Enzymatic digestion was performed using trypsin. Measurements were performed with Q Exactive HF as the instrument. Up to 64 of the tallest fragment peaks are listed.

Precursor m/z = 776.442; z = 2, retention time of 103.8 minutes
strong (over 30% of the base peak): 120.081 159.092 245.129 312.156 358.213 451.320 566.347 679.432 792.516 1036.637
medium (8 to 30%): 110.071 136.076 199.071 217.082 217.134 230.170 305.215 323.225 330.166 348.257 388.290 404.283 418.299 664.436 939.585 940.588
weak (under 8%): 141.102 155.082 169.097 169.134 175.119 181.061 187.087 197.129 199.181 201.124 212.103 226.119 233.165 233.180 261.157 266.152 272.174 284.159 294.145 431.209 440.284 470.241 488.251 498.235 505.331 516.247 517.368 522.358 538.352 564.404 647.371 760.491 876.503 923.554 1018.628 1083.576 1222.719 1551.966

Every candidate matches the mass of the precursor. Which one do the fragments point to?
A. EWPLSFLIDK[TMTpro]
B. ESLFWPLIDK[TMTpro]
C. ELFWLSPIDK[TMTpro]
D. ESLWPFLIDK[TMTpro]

ESLWPFLIDK[TMTpro], choice D. Number of matched b and y ions: 5 for A, 7 for B, 3 for C and 10 for D.

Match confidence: very high
Ions assigned:
m/z 120.081: F immonium
m/z 159.092: W immonium
m/z 199.071: b2-H2O
m/z 201.124: SL internal
m/z 217.082: b2
m/z 217.134: PF-CO internal
m/z 245.129: PF internal
m/z 305.215: whole tag
m/z 312.156: b3-H2O
m/z 330.166: b3
m/z 358.213: PFL internal
m/z 431.209: WPF internal
m/z 451.320: y1
m/z 488.251: a4
m/z 498.235: b4-H2O
m/z 516.247: b4
m/z 566.347: y2
m/z 679.432: y3
m/z 792.516: y4
m/z 939.585: y5
m/z 940.588: y5 iso1
m/z 1018.628: y6-H2O
m/z 1036.637: y6
m/z 1222.719: y7